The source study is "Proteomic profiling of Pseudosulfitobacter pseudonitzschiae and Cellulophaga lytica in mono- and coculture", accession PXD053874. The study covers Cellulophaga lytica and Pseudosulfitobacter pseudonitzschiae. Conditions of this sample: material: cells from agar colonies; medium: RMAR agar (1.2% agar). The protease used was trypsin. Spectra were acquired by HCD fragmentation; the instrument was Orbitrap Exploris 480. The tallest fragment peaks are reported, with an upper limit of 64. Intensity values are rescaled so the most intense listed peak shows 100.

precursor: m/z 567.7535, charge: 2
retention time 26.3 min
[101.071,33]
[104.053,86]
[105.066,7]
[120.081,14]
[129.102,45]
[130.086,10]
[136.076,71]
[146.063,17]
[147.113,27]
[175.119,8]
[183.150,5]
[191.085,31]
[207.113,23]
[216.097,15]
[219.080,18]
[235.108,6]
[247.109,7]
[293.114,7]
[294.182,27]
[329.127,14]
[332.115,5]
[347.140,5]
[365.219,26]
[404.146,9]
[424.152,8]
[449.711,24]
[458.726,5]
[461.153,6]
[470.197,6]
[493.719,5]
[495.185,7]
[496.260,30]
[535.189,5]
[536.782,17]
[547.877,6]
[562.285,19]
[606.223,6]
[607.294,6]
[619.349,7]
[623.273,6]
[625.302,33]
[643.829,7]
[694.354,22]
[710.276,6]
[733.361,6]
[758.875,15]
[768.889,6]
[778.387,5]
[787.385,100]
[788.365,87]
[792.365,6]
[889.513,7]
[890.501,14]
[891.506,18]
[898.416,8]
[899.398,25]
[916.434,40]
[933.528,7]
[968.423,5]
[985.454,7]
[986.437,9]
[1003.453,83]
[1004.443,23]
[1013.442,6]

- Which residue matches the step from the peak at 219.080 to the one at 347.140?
  Measured gap 128.060 versus residue mass 128.059: a match to glutamine (Q).

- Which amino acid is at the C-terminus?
  Lysine [K].

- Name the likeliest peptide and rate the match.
  MSQYEMAFK, probability 0.99

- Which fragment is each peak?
  101.071 Imm-Q, 104.053 Imm-M, 120.081 Imm-F, 129.102 y1-H2O+, 130.086 y1-NH3+, 136.076 Imm-Y, 147.113 y1+, 191.085 a2+, 216.097 int(SQ), 219.080 b2+, 293.114 int(YE), 294.182 y2+, 329.127 b3-H2O+, 347.140 b3+, 365.219 y3+, 424.152 int(YEM), 449.711 y7-H2O++, 493.719 y8-NH3++, 496.260 y4+, 607.294 y5-H2O+, 625.302 y5+, 788.365 y6+, 898.416 y7-H2O+, 899.398 y7-NH3+, 985.454 y8-H2O+, 986.437 y8-NH3+, 1003.453 y8+